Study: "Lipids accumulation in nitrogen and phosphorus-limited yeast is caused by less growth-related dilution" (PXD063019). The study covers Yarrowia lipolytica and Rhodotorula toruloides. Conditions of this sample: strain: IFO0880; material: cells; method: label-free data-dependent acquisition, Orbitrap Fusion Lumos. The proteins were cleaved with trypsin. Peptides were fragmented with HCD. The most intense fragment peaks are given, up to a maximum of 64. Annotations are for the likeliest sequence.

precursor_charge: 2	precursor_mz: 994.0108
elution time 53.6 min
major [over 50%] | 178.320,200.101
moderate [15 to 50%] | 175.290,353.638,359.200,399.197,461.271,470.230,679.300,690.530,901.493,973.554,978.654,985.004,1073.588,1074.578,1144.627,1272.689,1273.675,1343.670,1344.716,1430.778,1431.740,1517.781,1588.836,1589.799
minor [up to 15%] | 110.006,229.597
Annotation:
y(5) 461.271
y(9) 901.493
y(11) 1073.588
y(12) 1144.627
y(13) 1272.689
y(15) 1430.778
y(16) 1517.781
y(17) 1588.836
b(2) 200.101
b(4) 399.197
b(5) 470.230
precursor-H2O²⁺ 985.004
Best hit: AQQAASSAQATAQQALAGVSK
Estimated confidence: very likely, 90%
Modified residues: none | Precursor mass error: -3.0 ppm | Explained intensity: 51% | Cleavages seen: 9 of 20 | Neutral mass: 1986.007 Da | Order not fixed by the main ion series: A1-Q2, Q3-A4, S7-A8, T11-A12, Q13-L16, A17-K21